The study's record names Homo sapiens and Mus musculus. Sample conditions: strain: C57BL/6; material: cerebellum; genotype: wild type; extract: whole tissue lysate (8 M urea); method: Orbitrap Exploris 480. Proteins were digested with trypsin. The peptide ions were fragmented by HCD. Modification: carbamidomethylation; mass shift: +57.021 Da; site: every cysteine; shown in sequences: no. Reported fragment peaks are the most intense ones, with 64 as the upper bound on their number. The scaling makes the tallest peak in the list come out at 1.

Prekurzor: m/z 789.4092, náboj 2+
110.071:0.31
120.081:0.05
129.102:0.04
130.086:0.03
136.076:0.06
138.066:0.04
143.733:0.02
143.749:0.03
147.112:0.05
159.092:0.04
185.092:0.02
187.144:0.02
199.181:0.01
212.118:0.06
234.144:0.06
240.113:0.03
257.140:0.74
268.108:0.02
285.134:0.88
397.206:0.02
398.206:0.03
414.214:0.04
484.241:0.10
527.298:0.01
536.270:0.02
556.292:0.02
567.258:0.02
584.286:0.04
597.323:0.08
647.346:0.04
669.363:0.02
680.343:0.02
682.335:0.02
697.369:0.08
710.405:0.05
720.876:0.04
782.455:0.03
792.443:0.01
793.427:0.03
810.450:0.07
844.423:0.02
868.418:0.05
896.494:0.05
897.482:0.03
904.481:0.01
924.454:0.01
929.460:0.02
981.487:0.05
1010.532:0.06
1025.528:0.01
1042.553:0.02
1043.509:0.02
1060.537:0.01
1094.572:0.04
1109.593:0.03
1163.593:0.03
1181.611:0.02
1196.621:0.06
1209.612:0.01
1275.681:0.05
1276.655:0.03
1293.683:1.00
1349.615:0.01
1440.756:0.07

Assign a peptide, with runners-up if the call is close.
HFPSVNWLISYSK - very strong, 99%

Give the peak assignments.
mz,ion
110.07,immonium H
120.08,immonium F
129.10,y1-H2O
130.09,y1-NH3
136.08,immonium Y
147.11,y1
159.09,immonium W
185.09,internal PS
234.14,y2
257.14,a2
285.13,b2
397.21,y3
398.21,internal PSVN
414.21,internal NWL
484.24,y4
527.30,internal NWLI
584.29,internal PSVNW
597.32,y5
647.35,y11 2+
682.34,b6
697.37,internal PSVNWL
710.41,y6
720.88,y12 2+
868.42,b7
896.49,y7
981.49,b8
1010.53,y8
1094.57,b9
1109.59,y9
1163.59,b10-H2O
1181.61,b10
1196.62,y10
1275.68,y11-H2O
1276.66,y11-NH3
1293.68,y11
1440.76,y12

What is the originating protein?
V-type proton ATPase catalytic subunit A (ATP6V1A, P38606, Homo sapiens), residues 444 to 456; it is shared, with other genes numbering 1.

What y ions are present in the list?
y1, y2, y3, y4, y5, y6, y7, y8, y9, y10, y11 and y12.